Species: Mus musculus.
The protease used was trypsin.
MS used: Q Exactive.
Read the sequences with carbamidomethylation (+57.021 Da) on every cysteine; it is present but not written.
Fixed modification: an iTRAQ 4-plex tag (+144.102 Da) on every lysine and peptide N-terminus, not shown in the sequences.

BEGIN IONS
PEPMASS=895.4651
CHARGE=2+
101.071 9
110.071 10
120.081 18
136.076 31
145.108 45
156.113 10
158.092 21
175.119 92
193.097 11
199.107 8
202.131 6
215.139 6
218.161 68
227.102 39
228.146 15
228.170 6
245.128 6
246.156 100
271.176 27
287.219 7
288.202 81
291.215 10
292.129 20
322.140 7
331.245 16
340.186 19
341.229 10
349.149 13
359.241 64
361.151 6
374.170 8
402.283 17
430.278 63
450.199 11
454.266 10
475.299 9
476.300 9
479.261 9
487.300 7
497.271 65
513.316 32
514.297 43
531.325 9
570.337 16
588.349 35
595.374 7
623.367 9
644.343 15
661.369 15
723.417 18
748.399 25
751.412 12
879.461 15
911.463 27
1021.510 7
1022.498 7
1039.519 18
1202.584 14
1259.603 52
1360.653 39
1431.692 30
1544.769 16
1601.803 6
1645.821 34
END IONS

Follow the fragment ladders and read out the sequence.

Converting the precursor at m/z 895.4651 (2+) to neutral mass gives 1788.916 Da.

Start at 19.018 (water plus a proton) and follow the y series from the C-terminus:
y1 175.119: +156.101 = R
y2 288.202: +113.083 = L/I
y4 514.297: +226.095 = a gap, perhaps E + P
y5 661.369: +147.072 = F
y6 748.399: +87.030 = S
y7 911.463: +163.064 = Y
y8 1039.519: +128.056 = Q
y9 1202.584: +163.065 = Y
y10 1259.603: +57.019 = G
y11 1360.653: +101.050 = T
y12 1431.692: +71.039 = A
y13 1544.769: +113.077 = L/I
Gap between the last y ion and the whole peptide (MH+): 245.15 = T with the terminal +144.10

Series: b; read from: N-terminus; start: a proton (1.007):
b1 246.156: +245.149 = T with the terminal +144.10
b2 359.241: +113.085 = L/I
b3 430.278: +71.037 = A
b4 531.325: +101.047 = T
b5 588.349: +57.024 = G
b6 751.412: +163.063 = Y
b7 879.461: +128.049 = Q

Putting the steps together: TLATGYQYSF[226.095]LR. This is not a full sequence. Leu and Ile weigh the same, so both are written L.

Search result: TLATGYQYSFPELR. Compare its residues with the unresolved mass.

Gap 226.095 -> PE (226.095)
Whole peptide: calculated 1788.917 Da, measured 1788.916.

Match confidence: 99%
What each peak is:
175.119	y1
288.202	y2
514.297	y4
661.369	y5
748.399	y6
911.463	y7
1039.519	y8
1202.584	y9
1259.603	y10
1360.653	y11
1431.692	y12
1544.769	y13
246.156	b1
359.241	b2
430.278	b3
531.325	b4
588.349	b5
751.412	b6
879.461	b7
158.092	y1-NH3
271.176	y2-NH3
497.271	y4-NH3
644.343	y5-NH3
1021.510	y8-H2O
1022.498	y8-NH3
341.229	b2-H2O
513.316	b4-H2O
570.337	b5-H2O
218.161	a1
331.245	a2
402.283	a3
723.417	a6
199.107	internal PE-CO
227.102	internal PE
245.128	internal FP
292.129	internal YQ
322.140	internal TGY
340.186	internal PEL
349.149	internal GYQ
374.170	internal FPE
450.199	internal TGYQ
101.071	immonium Q
120.081	immonium F
136.076	immonium Y
145.108	whole tag